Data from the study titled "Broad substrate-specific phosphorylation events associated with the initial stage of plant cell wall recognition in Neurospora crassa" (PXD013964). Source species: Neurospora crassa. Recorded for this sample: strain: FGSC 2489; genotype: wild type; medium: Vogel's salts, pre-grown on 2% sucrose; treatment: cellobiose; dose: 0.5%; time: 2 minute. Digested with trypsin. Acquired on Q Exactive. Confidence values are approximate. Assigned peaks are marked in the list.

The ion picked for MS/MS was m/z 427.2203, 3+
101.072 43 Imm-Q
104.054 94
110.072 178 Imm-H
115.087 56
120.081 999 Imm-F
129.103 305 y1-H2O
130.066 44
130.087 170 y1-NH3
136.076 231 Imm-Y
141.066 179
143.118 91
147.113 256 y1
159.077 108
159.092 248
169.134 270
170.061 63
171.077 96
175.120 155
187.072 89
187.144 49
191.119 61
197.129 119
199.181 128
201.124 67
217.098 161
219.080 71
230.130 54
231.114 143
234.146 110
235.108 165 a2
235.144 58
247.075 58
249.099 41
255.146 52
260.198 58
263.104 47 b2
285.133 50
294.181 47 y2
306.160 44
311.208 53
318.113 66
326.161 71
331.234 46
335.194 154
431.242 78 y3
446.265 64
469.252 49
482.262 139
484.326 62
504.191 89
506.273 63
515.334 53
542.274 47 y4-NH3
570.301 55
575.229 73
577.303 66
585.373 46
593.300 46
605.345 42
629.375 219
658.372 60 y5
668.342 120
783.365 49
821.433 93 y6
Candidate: FDPVYVQHFK, probability 0.99
Backbone bonds with an ion: 6 of 9; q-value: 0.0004; Species: Neurospora crassa